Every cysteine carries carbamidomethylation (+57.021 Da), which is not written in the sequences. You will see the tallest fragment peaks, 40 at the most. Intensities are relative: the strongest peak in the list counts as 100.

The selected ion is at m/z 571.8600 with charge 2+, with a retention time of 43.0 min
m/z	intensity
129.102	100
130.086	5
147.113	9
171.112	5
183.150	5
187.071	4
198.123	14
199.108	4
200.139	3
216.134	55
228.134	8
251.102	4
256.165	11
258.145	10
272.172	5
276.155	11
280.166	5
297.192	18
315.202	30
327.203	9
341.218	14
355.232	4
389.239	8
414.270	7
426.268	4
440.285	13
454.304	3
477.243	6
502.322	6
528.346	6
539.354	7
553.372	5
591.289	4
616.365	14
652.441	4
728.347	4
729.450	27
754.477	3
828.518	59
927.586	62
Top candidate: SKVVLNLIEK
Certainty: 99%
Lower-ranked matches: nothing close
Modifications: none | Molecular formula: C52H95N13O15 | Monoisotopic mass: 1141.7071 Da | Mass error: -1.4 ppm | Matched intensity: 87% | Protein match: Dynein axonemal intermediate chain 7 (DNAI7, Q6TDU7) | Position in protein: 135-144 | Precursor neutral mass: 1141.705 Da
Assignments: y(1)-H2O+ 129.102, y(8)+ 927.586, y(7)+ 828.518, b(2)+ 216.134, b(3)+ 315.202, y(6)+ 729.450, b(3)-H2O+ 297.192, y(5)+ 616.365, int(LNL) 341.218, b(2)-H2O+ 198.123, int(VLNL) 440.285, y(2)+ 276.155, y(2)-H2O+ 258.145, int(VLN) 327.203, y(1)+ 147.113, y(3)+ 389.239, int(LN) 228.134, b(4)+ 414.270, y(4)+ 502.322, y(9)++ 528.346, y(1)-NH3+ 130.086, b(2)-NH3+ 199.108, int(VVLN) 426.268, int(LNLI) 454.304, int(LN-CO) 200.139, b(7)+ 754.477

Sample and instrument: The material is from Homo sapiens. Digestion protease: trypsin. Precursor fragmentation: HCD.